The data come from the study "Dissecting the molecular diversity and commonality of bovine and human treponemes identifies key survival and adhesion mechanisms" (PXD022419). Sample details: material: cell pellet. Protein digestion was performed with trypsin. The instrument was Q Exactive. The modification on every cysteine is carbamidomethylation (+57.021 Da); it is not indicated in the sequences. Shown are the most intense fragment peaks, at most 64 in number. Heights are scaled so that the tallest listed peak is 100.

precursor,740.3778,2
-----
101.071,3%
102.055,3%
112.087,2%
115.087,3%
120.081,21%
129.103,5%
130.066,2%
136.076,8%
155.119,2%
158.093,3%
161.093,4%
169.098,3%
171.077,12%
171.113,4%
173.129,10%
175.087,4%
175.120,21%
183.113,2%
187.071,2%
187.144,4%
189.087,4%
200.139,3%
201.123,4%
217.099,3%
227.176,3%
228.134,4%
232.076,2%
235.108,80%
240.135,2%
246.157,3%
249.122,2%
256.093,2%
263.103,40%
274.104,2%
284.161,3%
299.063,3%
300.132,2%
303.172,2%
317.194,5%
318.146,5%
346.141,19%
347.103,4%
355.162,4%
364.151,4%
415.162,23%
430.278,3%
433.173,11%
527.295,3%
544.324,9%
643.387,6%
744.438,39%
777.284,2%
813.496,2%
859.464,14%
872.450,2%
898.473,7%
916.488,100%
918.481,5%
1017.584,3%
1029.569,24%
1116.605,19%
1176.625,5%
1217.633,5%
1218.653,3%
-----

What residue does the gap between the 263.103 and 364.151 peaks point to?
Taking the difference yields 101.048, in agreement with threonine (T), residue mass 101.048.

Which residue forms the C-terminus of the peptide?
Arginine, symbol R.

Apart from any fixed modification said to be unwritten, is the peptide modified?
No, there is none to report.

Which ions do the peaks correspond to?
m/z 175.120: y1
m/z 246.157: y2
m/z 317.194: y3
m/z 430.278: y4
m/z 544.324: y5
m/z 643.387: y6
m/z 744.438: y7
m/z 859.464: y8
m/z 916.488: y9
m/z 1029.569: y10
m/z 1116.605: y11
m/z 263.103: b2
m/z 364.151: b3
m/z 158.093: y1-NH3
m/z 527.295: y5-NH3
m/z 898.473: y9-H2O
m/z 346.141: b3-H2O
m/z 433.173: b4-H2O
m/z 235.108: a2
m/z 161.093: internal TS-CO
m/z 171.077: internal TS-H2O
m/z 171.113: internal IG
m/z 173.129: internal SI-CO
m/z 183.113: internal SI-H2O
m/z 189.087: internal TS
m/z 200.139: internal NL-CO
m/z 201.123: internal SI
m/z 228.134: internal NL
m/z 249.122: internal FT
m/z 256.093: internal GDT-H2O
m/z 274.104: internal GDT
m/z 112.087: imm(R-NH3)
m/z 120.081: imm(F)

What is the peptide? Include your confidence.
{"DFTSIGDTVNLAAR": "99%"}

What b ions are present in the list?
b2 and b3.